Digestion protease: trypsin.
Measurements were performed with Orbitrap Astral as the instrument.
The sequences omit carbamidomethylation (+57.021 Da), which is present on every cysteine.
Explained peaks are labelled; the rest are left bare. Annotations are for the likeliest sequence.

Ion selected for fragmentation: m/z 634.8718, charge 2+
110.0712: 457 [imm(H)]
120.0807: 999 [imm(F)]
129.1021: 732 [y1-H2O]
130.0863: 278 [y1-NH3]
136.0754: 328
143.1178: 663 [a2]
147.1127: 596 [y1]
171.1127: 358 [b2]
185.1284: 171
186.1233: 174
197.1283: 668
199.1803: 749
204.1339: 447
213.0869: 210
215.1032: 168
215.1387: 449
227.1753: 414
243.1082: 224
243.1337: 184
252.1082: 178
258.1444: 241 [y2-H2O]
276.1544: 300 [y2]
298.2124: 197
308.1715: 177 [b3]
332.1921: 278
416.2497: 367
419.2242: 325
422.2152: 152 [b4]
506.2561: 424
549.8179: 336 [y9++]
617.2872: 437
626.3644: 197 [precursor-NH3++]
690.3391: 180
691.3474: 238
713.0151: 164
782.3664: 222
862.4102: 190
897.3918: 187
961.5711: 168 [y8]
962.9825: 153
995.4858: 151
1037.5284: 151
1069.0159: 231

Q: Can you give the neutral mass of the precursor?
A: With 1.00728 as the proton mass, (m/z − 1.00728) × 2 = 1267.729 Da.

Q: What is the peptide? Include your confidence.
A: LGHNVFIVIEK
Estimated confidence: near certain

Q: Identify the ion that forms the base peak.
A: The ion observed at m/z 120.0807 is imm(F). It represents the immonium ion of phenylalanine.